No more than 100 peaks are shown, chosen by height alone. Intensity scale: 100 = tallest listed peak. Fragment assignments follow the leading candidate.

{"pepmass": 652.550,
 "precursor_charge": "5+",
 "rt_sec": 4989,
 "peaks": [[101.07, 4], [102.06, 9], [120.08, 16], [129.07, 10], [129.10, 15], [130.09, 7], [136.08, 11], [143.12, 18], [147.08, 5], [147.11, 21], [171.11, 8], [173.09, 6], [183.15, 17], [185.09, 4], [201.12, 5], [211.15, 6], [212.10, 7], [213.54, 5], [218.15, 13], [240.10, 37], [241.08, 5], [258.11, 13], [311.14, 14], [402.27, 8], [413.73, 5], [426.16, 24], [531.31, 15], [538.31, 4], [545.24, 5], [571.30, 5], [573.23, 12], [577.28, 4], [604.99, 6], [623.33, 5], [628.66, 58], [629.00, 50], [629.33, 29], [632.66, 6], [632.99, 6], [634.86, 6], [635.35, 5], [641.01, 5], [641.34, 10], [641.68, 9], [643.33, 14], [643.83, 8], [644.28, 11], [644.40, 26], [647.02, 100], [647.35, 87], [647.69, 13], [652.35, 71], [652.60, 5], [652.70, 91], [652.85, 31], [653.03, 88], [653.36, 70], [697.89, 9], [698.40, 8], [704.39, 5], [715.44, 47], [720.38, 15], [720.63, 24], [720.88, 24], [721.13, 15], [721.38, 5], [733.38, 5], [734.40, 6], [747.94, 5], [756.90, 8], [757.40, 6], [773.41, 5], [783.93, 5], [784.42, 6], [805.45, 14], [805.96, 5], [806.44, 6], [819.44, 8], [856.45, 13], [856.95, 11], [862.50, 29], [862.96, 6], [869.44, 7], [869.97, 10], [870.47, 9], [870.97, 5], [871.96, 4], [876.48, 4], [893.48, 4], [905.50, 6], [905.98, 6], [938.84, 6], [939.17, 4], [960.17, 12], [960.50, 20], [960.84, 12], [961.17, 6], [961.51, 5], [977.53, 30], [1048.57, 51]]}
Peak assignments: y1 (147.11); y25³⁺ M+1 (960.50); a2 (143.12); imm. F (120.08); y1-H2O (129.10); y25³⁺ (960.17); y25³⁺ M+2 (960.84); imm. Y (136.08); imm. E (102.06); b2 (171.11); y15²⁺ (819.44); y1-NH3 (130.09); y25³⁺ M+3 (961.17); y7 (704.39); imm. Q (101.07)
Ranked matches:
  AVPLPM[Oxidation]TVRGHWFLSPRTEYTVAVQTASK	90%
Modified residues: oxidation on M6
Calculated monoisotopic mass: 3257.7019 Da
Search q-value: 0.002
Species: Mus musculus
Apparently also in the isolation window: EQADFAIEALAK (2+), giving y2 (218.15); b2 (258.11); y4 (402.27); y5 (531.31); y6 (644.40); y7 (715.44); y8 (862.50); y9 (977.53); y10 (1048.57)

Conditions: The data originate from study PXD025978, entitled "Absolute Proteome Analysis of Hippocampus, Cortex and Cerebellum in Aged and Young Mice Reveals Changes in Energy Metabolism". The specimen is from Mus musculus. The peptides result from digestion with trypsin. Run on Q Exactive HF, fragmented with HCD.